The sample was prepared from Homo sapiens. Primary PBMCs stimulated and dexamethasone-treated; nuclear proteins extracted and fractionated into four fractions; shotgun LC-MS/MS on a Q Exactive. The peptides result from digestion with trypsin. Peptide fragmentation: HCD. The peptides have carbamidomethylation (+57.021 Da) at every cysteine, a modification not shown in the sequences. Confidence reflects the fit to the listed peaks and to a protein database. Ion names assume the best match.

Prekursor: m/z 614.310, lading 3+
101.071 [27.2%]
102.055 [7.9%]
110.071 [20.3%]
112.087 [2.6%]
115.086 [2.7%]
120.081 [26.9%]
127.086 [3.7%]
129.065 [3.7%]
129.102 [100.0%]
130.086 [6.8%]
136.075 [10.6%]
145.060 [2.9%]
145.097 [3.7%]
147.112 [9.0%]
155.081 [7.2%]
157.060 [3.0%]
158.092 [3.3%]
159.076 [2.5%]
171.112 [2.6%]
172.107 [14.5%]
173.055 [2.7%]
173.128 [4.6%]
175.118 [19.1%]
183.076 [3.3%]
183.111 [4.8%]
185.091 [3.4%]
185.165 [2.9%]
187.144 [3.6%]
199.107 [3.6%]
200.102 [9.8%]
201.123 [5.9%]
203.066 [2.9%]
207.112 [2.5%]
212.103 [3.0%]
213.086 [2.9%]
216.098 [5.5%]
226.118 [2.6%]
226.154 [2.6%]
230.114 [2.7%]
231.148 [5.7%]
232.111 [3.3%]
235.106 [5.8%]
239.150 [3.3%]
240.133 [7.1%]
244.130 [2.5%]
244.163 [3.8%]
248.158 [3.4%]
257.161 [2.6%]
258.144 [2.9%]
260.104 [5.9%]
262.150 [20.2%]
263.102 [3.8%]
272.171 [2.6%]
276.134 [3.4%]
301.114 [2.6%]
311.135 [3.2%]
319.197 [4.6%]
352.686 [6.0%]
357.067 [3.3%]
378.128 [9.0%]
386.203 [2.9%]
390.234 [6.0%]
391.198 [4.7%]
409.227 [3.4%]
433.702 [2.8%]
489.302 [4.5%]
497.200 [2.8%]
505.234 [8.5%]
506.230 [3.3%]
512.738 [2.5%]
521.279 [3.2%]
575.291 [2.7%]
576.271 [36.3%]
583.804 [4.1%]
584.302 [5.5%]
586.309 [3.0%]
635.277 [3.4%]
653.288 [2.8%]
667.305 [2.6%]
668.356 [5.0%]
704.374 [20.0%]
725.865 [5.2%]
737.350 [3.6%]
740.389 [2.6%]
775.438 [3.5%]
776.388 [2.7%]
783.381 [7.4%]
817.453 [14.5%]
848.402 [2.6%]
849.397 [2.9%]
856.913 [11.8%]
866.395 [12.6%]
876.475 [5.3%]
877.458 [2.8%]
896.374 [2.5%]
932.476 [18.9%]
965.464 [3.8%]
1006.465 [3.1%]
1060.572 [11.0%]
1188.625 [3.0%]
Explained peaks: immonium Q = 101.071; immonium E = 102.055; immonium R-NH3 = 112.087; immonium F = 120.081; y1-NH3 = 158.092; y1 = 175.118; y2 = 262.150; y6++ = 352.686; FDD internal = 378.128; b3 = 391.198; y7++ = 409.227; y4 = 505.234; b4 = 506.230; b8++ = 512.738; y5 = 576.271; y10-NH3++ = 586.309; b5-H2O = 635.277; b5 = 653.288; y11++ = 668.356; y6 = 704.374; b12++ = 725.865; y13++ = 783.381; y7 = 817.453; y14-NH3++ = 848.402; y14++ = 856.913; y8 = 932.476; b8-H2O = 1006.465; y9 = 1060.572; y10 = 1188.625
Ranking:
1. KFDDFQKDLKANESR (99%)
Molecular formula: C80H125N23O27 | Monoisotopic mass: 1839.9115 Da | From protein: Spectrin alpha chain, non-erythrocytic 1 (SPTAN1, Q13813) | Protein positions: 1132-1146 | Taxon: Homo sapiens | Measured neutral mass: 1839.908 Da | Residues the ladder does not order: none